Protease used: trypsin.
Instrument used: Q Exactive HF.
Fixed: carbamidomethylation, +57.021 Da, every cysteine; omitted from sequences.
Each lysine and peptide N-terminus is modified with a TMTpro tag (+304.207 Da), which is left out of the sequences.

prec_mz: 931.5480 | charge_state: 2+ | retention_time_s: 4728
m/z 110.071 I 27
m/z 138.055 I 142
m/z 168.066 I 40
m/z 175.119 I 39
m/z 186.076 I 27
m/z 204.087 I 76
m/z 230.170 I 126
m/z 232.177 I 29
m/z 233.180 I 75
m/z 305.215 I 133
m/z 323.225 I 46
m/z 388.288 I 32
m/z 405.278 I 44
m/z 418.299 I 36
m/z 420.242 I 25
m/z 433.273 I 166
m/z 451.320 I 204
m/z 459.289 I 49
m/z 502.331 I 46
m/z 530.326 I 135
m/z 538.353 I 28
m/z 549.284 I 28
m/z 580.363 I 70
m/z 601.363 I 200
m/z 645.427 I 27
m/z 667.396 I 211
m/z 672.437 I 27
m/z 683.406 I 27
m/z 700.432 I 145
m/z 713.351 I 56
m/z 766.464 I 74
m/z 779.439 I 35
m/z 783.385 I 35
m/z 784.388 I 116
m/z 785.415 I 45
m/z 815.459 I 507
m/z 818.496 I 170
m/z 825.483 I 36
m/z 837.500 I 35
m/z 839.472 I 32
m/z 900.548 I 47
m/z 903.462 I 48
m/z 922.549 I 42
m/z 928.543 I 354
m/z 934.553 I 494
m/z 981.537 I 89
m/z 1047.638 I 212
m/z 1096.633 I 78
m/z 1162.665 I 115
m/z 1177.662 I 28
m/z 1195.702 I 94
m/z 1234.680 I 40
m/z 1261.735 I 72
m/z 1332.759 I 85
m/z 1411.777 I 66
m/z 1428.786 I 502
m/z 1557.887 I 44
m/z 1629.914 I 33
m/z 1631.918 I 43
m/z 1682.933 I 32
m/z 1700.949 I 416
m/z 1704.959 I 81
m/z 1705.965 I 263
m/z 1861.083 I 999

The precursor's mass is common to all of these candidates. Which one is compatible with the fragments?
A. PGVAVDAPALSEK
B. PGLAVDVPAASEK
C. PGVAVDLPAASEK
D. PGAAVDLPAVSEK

PGAAVDLPAVSEK, labeled D.

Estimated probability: 0.99
Assigned peaks: intact tag 305.215, y_1 451.320, b_2 459.289, a_3 502.331, b_3 530.326, y_2 580.363, b_4 601.363, y_3 667.396, a_5 672.437, b_5 700.432, y_4 766.464, b_6 815.459, y_5 837.500, a_7 900.548, parent-H2O++ 922.549, b_7 928.543, y_6 934.553, y_7 1047.638, b_9 1096.633, y_8 1162.665, b_10 1195.702, y_9 1261.735, y_10 1332.759, b_12 1411.777